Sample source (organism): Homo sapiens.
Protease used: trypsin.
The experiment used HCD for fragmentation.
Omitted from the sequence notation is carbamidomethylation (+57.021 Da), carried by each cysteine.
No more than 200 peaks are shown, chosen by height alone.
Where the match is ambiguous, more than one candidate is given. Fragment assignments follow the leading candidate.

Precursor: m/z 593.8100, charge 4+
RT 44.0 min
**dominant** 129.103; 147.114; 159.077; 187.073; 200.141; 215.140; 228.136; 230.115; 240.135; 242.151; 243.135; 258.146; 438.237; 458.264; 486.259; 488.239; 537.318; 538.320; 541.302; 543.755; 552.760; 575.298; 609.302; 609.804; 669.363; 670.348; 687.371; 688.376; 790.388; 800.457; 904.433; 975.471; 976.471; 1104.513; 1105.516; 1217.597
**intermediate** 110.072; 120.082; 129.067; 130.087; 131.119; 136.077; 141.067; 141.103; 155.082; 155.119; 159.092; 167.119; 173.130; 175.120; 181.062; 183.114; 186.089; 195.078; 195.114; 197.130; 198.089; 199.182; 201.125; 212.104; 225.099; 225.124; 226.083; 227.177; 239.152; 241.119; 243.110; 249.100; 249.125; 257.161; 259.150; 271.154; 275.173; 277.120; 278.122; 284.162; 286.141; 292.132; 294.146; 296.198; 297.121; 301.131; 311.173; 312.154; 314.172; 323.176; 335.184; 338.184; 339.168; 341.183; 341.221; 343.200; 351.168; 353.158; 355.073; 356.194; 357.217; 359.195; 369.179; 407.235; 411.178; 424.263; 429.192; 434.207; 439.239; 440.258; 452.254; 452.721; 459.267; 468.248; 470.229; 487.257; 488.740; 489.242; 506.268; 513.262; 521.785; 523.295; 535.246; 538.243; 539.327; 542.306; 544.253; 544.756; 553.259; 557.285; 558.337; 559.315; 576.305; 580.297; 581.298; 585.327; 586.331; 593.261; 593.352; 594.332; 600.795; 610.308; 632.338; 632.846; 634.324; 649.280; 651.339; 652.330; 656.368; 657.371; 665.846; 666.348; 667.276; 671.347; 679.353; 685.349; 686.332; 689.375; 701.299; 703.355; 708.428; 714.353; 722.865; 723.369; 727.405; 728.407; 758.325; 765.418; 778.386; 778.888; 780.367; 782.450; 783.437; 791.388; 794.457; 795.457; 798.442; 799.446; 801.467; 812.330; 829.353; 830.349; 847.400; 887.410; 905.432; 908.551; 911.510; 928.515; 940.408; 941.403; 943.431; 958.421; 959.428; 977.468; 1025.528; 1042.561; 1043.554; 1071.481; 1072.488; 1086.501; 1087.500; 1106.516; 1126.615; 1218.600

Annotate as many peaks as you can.
y1 (147.114) | y2 (275.173) | y3 (438.237) | y4 (575.298) | y5 (703.355) | y6 (790.388) | y7 (904.433) | y7²⁺ (452.721) | y8 (975.471) | y8²⁺ (488.239) | y9 (1104.513) | y9²⁺ (552.760) | y10 (1217.597) | y10²⁺ (609.302) | y11²⁺ (665.846) | y12²⁺ (722.865) | b2 (258.146) | b3 (359.195) | b4 (458.264) | b5 (559.315) | b6 (687.371) | b7 (800.457) | b8 (928.515) | b9 (1042.561) | b9²⁺ (521.785) | y1-H2O (129.103) | y1-NH3 (130.087) | y2-H2O (257.161) | y4-H2O (557.285) | y5-NH3 (686.332) | y7-NH3 (887.410) | y9-H2O (1086.501) | y9-H2O²⁺ (543.755) | y10-NH3²⁺ (600.795) | y12-NH3²⁺ (714.353) | y13-NH3²⁺ (778.386) | b2-H2O (240.135) | b2-NH3 (241.119) | b3-H2O (341.183) | b4-H2O (440.258) | b5-H2O (541.302) | b5-H2O²⁺ (271.154) | b6-H2O (669.363) | b6-NH3 (670.348) | b6-H2O²⁺ (335.184) | b7-H2O (782.450) | b7-NH3 (783.437) | b9-NH3 (1025.528) | int. TV-CO (173.130) | int. TV-H2O (183.114) | int. AN (186.089) | int. II-CO (199.182) | int. NI-CO (200.141) | int. TV (201.125) | int. TQ-H2O (212.104) | int. IE-CO (215.140) | int. IE-H2O (225.124) | int. II (227.177) | int. NI (228.136) | int. TQ (230.115) | int. QL (242.151) | int. QN (243.110) | int. IE (243.135) | int. YQ (292.132) | int. HY (301.131) | int. IEA (314.172) | int. NII (341.221) | int. TQL (343.200) | int. SQH (353.158) | int. LQN (356.194) | int. QHY (429.192) | H immonium (110.072) | Y immonium (136.077) | b2 iso1 (259.150) | y3 iso1 (439.239) | b4 iso1 (459.267) | y8²⁺ iso1 (488.740) | y8²⁺ iso2 (489.242) | b5-H2O iso1 (542.306) | y9-H2O²⁺ iso1 (544.253) | y9-H2O²⁺ iso2 (544.756) | y9²⁺ iso1 (553.259) | y4 iso1 (576.305) | y10²⁺ iso1 (609.804) | y10²⁺ iso2 (610.308) | y11²⁺ iso1 (666.348) | b6-NH3 iso1 (671.347) | b6 iso1 (688.376) | b6 iso2 (689.375) | y12²⁺ iso1 (723.369) | y13-NH3²⁺ iso1 (778.888) | y6 iso1 (791.388) | b7 iso1 (801.467) | y7 iso1 (905.432) | y8 iso1 (976.471) | y8 iso2 (977.468) | y9-H2O iso1 (1087.500) | y9 iso1 (1105.516) | y9 iso2 (1106.516) | y10 iso1 (1218.600)

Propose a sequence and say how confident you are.
KETVTQLQNIIEANSQHYQK [highly likely, 90%]

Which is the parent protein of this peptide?
GRIP and coiled-coil domain-containing protein 2 (GCC2, Q8IWJ2), residues 213 to 232.

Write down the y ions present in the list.
y1, y2, y3, y4, y5, y6, y7, y8, y9, y10, y11 and y12.

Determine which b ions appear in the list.
b2, b3, b4, b5, b6, b7, b8 and b9.

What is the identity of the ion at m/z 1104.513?
What appears at m/z 1104.513 is y9, namely the last 9 residues (EANSQHYQK), charge 1+.